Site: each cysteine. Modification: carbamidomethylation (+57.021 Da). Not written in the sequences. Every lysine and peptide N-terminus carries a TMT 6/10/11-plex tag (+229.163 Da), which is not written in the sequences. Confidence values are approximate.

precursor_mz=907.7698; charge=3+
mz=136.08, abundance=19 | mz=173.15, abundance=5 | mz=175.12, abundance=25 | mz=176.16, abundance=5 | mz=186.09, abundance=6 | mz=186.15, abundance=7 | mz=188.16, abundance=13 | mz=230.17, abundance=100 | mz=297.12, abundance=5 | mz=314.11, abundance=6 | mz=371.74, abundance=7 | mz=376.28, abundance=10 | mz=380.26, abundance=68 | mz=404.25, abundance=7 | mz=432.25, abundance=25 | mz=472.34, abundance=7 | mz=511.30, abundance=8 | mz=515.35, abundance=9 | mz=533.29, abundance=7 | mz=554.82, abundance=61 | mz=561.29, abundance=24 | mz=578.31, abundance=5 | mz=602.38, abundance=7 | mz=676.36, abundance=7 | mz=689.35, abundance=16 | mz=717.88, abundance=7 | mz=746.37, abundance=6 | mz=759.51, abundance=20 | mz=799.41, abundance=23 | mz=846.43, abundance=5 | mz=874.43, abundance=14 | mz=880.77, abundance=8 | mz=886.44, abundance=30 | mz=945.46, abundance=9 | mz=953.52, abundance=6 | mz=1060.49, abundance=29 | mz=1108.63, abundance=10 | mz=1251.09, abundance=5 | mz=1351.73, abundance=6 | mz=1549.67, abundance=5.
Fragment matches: 230.17 tag ion, 380.26 y4^2, 554.82 y7^2, 886.44 p-64^3, 1060.49 b7, 432.25 b1, 175.12 y1, 561.29 b2, 759.51 y4, 136.08 imm(Y), 689.35 b3, 874.43 b5, 1108.63 y7, 515.35 y2-17, 945.46 b6, 511.30 y6^2, 371.74 y4-17^2, 533.29 a2, 404.25 a1, 676.36 y10^2, 186.09 int QG, 746.37 b4, 846.43 a5, 1549.67 b12-64
Shortlist:
1) W[Oxidation]EQGQADYM[Oxidation]GADSFDNIKR: 0.90
Modifications: oxidation on W1 and oxidation on M9 | Formula: C112[13C]8H179N29[15N]2O39S | Theoretical neutral mass: 2720.2906 Da | Matched intensity: 80% | Cleavages seen: 12 of 18 | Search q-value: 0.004 | Neutral mass: 2720.288 Da

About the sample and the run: Taxonomy: Mus musculus. Sample details: strain: C57BL/6 background; material: tibialis anterior muscle; health: mixed: healthy and Duchenne muscular dystrophy models; multiplexed genotypes: wild type, mdx, mdx52 (3 mice each); fraction: IEF fraction 27. The digesting enzyme was trypsin. Spectra were acquired by HCD fragmentation; the instrument was Q Exactive.